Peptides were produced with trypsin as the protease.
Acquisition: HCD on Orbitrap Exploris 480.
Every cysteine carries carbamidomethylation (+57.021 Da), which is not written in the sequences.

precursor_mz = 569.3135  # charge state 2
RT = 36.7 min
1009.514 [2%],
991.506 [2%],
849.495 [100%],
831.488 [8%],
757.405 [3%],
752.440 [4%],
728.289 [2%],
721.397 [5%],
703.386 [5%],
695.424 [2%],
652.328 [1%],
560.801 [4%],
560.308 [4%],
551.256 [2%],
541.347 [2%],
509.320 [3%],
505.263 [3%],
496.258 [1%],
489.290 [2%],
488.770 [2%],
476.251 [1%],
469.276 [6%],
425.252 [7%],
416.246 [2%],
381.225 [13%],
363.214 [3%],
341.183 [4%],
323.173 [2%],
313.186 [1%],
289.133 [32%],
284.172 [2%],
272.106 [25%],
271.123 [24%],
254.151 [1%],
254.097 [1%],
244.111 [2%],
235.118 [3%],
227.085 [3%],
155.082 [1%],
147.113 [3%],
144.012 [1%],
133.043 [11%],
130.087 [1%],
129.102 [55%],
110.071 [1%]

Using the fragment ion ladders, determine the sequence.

Precursor: m/z 569.3135; charge: 2+; neutral mass: 1136.612 Da.

For the y series, read from the C-terminus and start from water plus a proton (19.018):
y1 147.113: +128.095 = K
y2 284.172: +137.059 = H
y3 381.225: +97.053 = P
y4 509.320: +128.095 = K
y6 695.424: +186.104 = a mass that would fit S + V
y7 752.440: +57.016 = G
y8 849.495: +97.055 = P
End of the y ladder to MH+: 288.12 = a mass that would fit C(+57.02) + K

b fragments, read from the N-terminus, starting with one proton (1.007):
b2 289.133: +288.126 = a mass that would fit C(+57.02) + K
b ion 757.405: +468.272 = a gap (residues unknown)
b ion 991.506: +234.101 = a mass that would fit A + Y, or F + S, or H + P
MH+ less water exceeds the last b ion by 128.10, corresponding to K

Partial sequence: (288.126 Da)PG(186.104 Da)KPHK.

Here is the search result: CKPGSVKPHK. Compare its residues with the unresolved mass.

288.126: C(+57.02)K, 288.126 by calculation
186.104: SV, 186.100 by calculation
Whole peptide: calculated 1136.612 Da, measured 1136.612.

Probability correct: 0.99
Annotated peaks: [(110.071, "imm(H)"), (129.102, "y1-H2O"), (130.087, "y1-NH3"), (133.043, "a1"), (147.113, "y1"), (155.082, "int PG"), (235.118, "int PH"), (271.123, "b2-H2O"), (272.106, "b2-NH3"), (284.172, "y2"), (289.133, "b2"), (341.183, "int PGSV"), (363.214, "y3-H2O"), (381.225, "y3"), (416.246, "y8-H2O(2+)"), (425.252, "y8(2+)"), (469.276, "int PGSVK"), (496.258, "b9(2+)"), (509.320, "y4"), (560.308, "parent-H2O(2+)"), (560.801, "parent-NH3(2+)"), (695.424, "y6"), (752.440, "y7"), (757.405, "b7"), (831.488, "y8-H2O"), (849.495, "y8"), (991.506, "b9")]